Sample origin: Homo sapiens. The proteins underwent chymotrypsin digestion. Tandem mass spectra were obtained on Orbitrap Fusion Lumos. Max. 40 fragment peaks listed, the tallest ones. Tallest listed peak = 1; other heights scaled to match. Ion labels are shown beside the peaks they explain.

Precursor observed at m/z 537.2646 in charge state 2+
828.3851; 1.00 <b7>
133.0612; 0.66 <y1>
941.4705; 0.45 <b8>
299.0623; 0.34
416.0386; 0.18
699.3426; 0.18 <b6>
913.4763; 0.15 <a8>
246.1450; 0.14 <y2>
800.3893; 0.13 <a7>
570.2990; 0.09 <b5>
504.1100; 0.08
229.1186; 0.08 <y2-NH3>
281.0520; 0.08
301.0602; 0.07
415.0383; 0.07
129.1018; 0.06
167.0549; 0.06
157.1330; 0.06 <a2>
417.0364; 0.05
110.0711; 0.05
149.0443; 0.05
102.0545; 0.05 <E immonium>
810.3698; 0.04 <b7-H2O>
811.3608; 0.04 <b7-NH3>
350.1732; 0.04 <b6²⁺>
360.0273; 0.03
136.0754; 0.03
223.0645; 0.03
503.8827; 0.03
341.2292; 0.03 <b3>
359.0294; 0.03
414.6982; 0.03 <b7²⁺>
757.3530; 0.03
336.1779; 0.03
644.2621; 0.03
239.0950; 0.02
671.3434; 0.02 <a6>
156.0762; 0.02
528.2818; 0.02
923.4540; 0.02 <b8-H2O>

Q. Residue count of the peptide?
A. The peptide has 9 residues.

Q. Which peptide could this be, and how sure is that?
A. AIRNDEELN - 99%

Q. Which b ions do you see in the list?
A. b3, b5, b6, b7 and b8.